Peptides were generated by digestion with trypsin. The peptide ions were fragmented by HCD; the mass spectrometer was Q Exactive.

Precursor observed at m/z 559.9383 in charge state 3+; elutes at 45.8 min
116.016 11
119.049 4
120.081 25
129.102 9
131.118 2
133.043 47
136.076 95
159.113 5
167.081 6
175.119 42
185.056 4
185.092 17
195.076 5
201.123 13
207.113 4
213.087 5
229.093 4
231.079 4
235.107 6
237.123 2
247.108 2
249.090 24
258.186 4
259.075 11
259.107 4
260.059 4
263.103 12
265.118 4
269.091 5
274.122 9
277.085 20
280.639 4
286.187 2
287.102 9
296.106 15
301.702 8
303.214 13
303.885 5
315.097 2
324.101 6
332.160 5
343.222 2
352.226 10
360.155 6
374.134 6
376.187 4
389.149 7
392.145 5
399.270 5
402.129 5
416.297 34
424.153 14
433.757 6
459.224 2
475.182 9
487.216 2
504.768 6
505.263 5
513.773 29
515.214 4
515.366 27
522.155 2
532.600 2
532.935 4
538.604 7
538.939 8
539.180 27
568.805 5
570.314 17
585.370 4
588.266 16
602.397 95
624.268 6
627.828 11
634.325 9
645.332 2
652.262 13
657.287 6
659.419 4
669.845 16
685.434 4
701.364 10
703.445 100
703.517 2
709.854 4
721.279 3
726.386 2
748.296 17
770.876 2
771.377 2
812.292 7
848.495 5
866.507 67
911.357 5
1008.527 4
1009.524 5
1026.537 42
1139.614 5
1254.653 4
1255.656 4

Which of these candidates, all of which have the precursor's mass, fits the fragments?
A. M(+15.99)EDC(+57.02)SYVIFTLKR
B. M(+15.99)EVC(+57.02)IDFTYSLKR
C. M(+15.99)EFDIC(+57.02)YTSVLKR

Answer: C, M(+15.99)EFDIC(+57.02)YTSVLKR. The number of matched b and y ions is 5 for A, 6 for B and 23 for C.

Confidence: 99%
Assigned peaks: 175.12 y1; 303.21 y2; 416.30 y3; 515.37 y4; 258.19 y4^2; 602.40 y5; 301.70 y5^2; 703.45 y6; 352.23 y6^2; 866.51 y7; 433.76 y7^2; 1026.54 y8; 513.77 y8^2; 1139.61 y9; 570.31 y9^2; 1254.65 y10; 627.83 y10^2; 701.36 y11^2; 277.09 b2; 424.15 b3; 539.18 b4; 652.26 b5; 812.29 b6; 286.19 y2-17; 399.27 y3-17; 585.37 y5-17; 685.43 y6-18; 343.22 y6-18^2; 848.50 y7-18; 1008.53 y8-18; 504.77 y8-18^2; 505.26 y8-17^2; 213.09 b2-64; 259.08 b2-18; 360.16 b3-64; 475.18 b4-64; 588.27 b5-64; 748.30 b6-64; 911.36 b7-64; 249.09 a2; 624.27 a5; 538.60 parent-64^3; 235.11 int(FD-28); 237.12 int(YT-28); 247.11 int(YT-18); 263.10 int(FD); 265.12 int(YT); 274.12 int(IC(+57.02)); 296.11 int(C(+57.02)Y-28); 324.10 int(C(+57.02)Y); 374.13 int(EFD-18); 376.19 int(FDI); 389.15 int(DIC(+57.02)); 392.15 int(EFD); 120.08 imm F; 133.04 imm C(cam); 136.08 imm Y; 538.94 parent-64^3 M+1; 1009.52 y8-18 M+1; 1255.66 y10 M+1